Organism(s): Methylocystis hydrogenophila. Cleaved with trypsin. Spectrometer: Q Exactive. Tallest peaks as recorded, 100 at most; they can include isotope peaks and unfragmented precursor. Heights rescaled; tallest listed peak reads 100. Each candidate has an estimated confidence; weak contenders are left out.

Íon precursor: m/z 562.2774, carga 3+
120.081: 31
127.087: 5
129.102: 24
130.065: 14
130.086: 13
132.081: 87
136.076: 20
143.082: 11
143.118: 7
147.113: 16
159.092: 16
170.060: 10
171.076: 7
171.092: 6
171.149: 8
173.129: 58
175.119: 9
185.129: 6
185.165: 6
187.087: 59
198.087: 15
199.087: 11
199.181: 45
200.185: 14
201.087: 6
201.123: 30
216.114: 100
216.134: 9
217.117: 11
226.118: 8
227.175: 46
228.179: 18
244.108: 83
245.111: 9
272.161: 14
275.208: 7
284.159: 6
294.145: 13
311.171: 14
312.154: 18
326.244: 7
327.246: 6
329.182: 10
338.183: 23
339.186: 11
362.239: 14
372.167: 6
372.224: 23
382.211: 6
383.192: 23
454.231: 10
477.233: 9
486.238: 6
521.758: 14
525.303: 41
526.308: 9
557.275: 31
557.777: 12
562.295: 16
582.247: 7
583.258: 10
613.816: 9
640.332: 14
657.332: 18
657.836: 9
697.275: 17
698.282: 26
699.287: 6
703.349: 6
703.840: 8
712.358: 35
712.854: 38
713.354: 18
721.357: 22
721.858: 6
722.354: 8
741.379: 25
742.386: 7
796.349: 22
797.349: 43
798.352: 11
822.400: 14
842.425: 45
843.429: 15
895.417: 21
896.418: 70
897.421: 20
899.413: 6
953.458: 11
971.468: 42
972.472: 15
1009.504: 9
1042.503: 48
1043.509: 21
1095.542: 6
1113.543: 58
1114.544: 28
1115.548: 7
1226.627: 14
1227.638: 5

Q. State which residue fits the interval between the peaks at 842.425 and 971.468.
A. The match is glutamate (E): gap 129.043, residue mass 129.043.

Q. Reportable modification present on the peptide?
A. No, none to report.

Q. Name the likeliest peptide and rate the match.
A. GWQSIAAETTDYSKK
Confidence: 99%
Runners-up: none in contention

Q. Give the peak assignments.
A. 147.113 (y1), 275.208 (y2), 362.239 (y3), 525.303 (y4), 640.332 (y5), 741.379 (y6), 842.425 (y7), 971.468 (y8), 486.238 (y8(2+)), 1042.503 (y9), 521.758 (y9(2+)), 1113.543 (y10), 557.275 (y10(2+)), 1226.627 (y11), 613.816 (y11(2+)), 657.332 (y12(2+)), 721.357 (y13(2+)), 244.108 (b2), 372.167 (b3), 129.102 (y1-H2O), 130.086 (y1-NH3), 312.154 (y5-NH3(2+)), 953.458 (y8-H2O), 477.233 (y8-H2O(2+)), 1095.542 (y10-H2O), 712.358 (y13-H2O(2+)), 712.854 (y13-NH3(2+)), 216.114 (a2), 143.082 (int(AA)), 173.129 (int(SI-CO)), 185.129 (int(IA)), 201.087 (int(AE)), 201.123 (int(SI)), 216.134 (int(SK)), 272.161 (int(SIA)), 311.171 (int(QSI-H2O)), 329.182 (int(QSI)), 136.076 (immonium Y), 159.092 (immonium W), 217.117 (a2 M+1), 245.111 (b2 M+1), 526.308 (y4 M+1), 557.777 (y10(2+) M+1), 657.836 (y12(2+) M+1), 713.354 (y13-NH3(2+) M+1), 721.858 (y13(2+) M+1), 722.354 (y13(2+) M+2), 742.386 (y6 M+1), 843.429 (y7 M+1), 972.472 (y8 M+1), 1043.509 (y9 M+1), 1114.544 (y10 M+1), 1115.548 (y10 M+2), 1227.638 (y11 M+1)

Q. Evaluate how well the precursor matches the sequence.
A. Calc. m/z 562.2774, error 0.0 ppm.